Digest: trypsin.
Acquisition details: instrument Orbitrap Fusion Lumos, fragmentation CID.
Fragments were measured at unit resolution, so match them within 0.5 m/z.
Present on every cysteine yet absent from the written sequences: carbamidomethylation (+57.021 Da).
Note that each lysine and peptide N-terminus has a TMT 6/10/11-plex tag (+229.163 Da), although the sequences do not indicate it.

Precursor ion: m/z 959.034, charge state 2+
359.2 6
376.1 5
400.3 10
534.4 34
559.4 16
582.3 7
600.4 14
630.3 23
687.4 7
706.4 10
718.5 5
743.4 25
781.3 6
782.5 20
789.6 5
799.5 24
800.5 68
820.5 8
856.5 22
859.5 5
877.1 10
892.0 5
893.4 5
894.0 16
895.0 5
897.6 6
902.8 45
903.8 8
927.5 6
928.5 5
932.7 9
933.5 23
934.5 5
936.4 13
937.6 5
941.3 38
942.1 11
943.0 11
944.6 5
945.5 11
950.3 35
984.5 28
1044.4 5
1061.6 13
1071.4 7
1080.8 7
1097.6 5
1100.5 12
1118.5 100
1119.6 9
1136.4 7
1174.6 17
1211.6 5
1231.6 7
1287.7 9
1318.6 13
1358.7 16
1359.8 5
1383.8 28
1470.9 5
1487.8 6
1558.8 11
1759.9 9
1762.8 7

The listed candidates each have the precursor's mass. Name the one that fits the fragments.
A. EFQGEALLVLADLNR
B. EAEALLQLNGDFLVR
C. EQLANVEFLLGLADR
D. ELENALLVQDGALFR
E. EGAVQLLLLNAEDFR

B: EAEALLQLNGDFLVR.

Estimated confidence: 0.99
Fragment ions:
534.4: y4+
706.4: y6+
820.5: y7+
933.5: y8+
1061.6: y9+
1174.6: y10+
1287.7: y11+
1358.7: y12+
1487.8: y13+
1558.8: y14+
359.2: b1+
559.4: b3+
630.3: b4+
743.4: b5+
856.5: b6+
984.5: b7+
1097.6: b8+
1211.6: b9+
1383.8: b11+
1044.4: y9-NH3+
1470.9: y13-NH3+
950.3: precursor-H2O++
934.5: y8+ M+1
1359.8: y12+ M+1